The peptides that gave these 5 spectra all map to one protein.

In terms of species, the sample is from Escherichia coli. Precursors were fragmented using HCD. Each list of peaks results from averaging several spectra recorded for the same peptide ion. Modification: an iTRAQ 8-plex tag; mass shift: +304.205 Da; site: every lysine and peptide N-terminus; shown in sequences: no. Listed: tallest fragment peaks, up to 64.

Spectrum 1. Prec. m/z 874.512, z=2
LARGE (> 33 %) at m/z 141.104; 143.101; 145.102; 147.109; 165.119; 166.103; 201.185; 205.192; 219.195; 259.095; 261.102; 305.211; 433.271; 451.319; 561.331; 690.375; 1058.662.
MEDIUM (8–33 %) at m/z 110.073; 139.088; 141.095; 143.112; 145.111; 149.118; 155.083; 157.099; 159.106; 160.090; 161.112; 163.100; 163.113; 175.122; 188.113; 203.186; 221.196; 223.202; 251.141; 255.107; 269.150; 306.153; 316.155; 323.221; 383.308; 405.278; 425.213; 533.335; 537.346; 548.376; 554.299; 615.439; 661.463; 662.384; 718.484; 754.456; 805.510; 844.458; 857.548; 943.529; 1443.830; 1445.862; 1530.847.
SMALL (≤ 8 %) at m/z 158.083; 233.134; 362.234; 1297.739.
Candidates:
#1 QQEPGVSGPLK - 99%
What each peak is: b1 at 433.271, y1 at 451.319, b3 at 690.375, intact tag at 305.211, y8 at 1058.662, b2 at 561.331, y5 at 805.510, a3 at 662.384, b6 at 943.529, b5 at 844.458, a1 at 405.278, y4 at 718.484, a2 at 533.335, y3 at 661.463, b10 at 1297.739

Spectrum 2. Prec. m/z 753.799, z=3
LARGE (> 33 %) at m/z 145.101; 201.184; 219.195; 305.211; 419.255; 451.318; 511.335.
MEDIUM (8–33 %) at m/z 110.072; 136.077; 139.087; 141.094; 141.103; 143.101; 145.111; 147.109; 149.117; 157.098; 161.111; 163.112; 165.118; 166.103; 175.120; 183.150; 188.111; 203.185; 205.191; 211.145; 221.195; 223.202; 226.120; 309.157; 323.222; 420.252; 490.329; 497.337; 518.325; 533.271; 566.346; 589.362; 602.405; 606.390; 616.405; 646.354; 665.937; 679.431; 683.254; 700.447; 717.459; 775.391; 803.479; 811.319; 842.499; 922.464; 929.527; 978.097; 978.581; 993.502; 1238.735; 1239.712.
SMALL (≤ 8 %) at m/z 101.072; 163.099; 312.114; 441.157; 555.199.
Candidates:
#1 NVAKPLVSYIDK - 99%
What each peak is: y1 at 451.318, b1 at 419.255, b4^2 at 511.335, intact tag at 305.211, b3 at 589.362, b2 at 518.325, y8 at 1238.735, y2 at 566.346, y5 at 929.527, b6^2 at 616.405, Y immonium at 136.077, b7^2 at 665.937, y3 at 679.431, a2 at 490.329, y4 at 842.499, b1+i at 420.252, b8-H2O^2 at 700.447

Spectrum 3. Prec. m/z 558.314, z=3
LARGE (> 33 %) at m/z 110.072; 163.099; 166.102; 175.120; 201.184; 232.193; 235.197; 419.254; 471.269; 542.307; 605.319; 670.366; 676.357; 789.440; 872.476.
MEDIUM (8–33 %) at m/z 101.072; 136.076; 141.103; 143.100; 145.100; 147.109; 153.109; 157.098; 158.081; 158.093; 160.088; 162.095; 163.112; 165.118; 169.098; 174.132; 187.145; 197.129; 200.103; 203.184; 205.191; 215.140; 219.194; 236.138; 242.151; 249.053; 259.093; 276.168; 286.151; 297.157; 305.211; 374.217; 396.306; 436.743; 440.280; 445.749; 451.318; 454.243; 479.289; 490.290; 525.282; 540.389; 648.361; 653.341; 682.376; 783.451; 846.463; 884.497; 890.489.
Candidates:
#1 NADALTLQAPAQR - 99%
What each peak is: b4 at 676.357, b3 at 605.319, y4 at 471.269, y6 at 670.366, y5 at 542.307, y1 at 175.120, b6-H2O at 872.476, b1 at 419.254, b5 at 789.440, Q immonium at 101.072, internal LT-CO at 187.145, y7 at 783.451, y8 at 884.497, y4-NH3 at 454.243, y6-NH3 at 653.341, y4^2 at 236.138, internal AP-CO at 141.103, b2 at 490.290, b6 at 890.489, intact tag at 305.211, internal QAP at 297.157, internal LT at 215.140, internal LQ at 242.151, a4 at 648.361, internal LT-H2O at 197.129, y3 at 374.217, y2-NH3 at 286.151, internal AP at 169.098, y1-NH3 at 158.093, y5-NH3 at 525.282, internal QA at 200.103

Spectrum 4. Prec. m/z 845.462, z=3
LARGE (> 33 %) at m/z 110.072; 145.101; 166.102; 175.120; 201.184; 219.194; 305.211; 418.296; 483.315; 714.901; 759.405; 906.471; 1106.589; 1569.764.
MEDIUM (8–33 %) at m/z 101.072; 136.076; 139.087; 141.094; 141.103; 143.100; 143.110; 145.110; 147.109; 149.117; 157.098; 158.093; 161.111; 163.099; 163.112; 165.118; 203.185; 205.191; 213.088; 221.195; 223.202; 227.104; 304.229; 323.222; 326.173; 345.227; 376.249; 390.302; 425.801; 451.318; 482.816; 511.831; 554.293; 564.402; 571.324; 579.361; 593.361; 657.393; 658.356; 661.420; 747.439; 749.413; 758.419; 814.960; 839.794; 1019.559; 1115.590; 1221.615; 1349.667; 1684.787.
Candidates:
#1 LKN(deam)GYQDSLFTSPEVAR - 99%
What each peak is: b3^2 at 483.315, b1 at 418.296, y1 at 175.120, y8 at 906.471, y7 at 759.405, y10 at 1106.589, y14 at 1569.764, intact tag at 305.211, b7^2 at 714.901, y5 at 571.324, b2^2 at 425.801, y6 at 658.356, b8^2 at 758.419, y3 at 345.227, Y immonium at 136.076, y11 at 1221.615, internal PE at 227.104, b8-H2O^2 at 749.413, y9 at 1019.559, y15 at 1684.787, b9^2 at 814.960, a1 at 390.302, b6^2 at 657.393, parent-NH3^3 at 839.794, b4^2 at 511.831, Q immonium at 101.072, y5-NH3 at 554.293, b5^2 at 593.361, y12 at 1349.667, internal PEV at 326.173, y1-NH3 at 158.093

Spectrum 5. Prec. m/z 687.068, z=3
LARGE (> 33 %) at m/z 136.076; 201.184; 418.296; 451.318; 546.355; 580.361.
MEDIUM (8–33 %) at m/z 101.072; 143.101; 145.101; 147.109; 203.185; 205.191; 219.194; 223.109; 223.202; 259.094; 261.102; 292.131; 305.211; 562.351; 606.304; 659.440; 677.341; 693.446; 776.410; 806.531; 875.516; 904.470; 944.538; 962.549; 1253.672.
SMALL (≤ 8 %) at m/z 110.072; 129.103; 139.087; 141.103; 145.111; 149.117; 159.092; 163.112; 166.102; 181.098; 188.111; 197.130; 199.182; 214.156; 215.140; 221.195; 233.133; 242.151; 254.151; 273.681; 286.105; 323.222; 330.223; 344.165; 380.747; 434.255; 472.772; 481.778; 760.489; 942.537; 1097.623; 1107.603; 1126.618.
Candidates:
#1 LQLTDSYQLLEK - 99%
What each peak is: Y immonium at 136.076, y1 at 451.318, y2 at 580.361, b2 at 546.355, b1 at 418.296, Q immonium at 101.072, y3 at 693.446, b6 at 962.549, b6-H2O at 944.538, b3 at 659.440, b5 at 875.516, intact tag at 305.211, b8 at 1253.672, y2-H2O at 562.351, y4 at 806.531, internal YQ at 292.131, b4 at 760.489, internal LT-H2O at 197.130, b7-H2O at 1107.603, internal QL-CO at 214.156, internal LT at 215.140, internal QL at 242.151

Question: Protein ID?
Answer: Glucose-1-phosphatase (agp, P19926).

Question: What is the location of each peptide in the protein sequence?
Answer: LQLTDSYQLLEK (175-186), QQEPGVSGPLK (216-226), LKNGYQDSLFTSPEVAR (265-281), NVAKPLVSYIDK (282-293), NADALTLQAPAQR (371-383).

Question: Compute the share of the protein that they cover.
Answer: The coverage comes to 65 of 413 residues, or 16%.